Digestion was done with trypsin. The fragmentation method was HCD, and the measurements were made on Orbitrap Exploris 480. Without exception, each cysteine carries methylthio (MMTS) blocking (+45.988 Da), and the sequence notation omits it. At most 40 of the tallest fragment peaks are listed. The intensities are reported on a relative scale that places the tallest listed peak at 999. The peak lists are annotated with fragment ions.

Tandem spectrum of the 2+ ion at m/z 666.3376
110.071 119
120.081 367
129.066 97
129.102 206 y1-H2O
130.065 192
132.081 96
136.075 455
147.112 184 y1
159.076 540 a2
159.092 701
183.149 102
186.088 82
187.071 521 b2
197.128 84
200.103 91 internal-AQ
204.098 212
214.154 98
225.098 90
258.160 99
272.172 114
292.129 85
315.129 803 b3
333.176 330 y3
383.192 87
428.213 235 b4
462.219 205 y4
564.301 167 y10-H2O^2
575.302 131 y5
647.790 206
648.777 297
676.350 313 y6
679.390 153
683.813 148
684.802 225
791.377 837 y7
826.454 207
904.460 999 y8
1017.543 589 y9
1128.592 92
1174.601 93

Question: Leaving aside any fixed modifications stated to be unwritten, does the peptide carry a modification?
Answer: Modifications to report: none.

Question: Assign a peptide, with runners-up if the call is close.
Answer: DAQLLDTLEGEK [confident, 99%]

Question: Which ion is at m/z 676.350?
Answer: For m/z 676.350, the assignment is y6: the last 6 residues (TLEGEK), charge 1+.

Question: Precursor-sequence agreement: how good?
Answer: Theoretical m/z = 666.3381, thus error = -0.7 ppm.

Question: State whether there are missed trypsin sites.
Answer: It has none.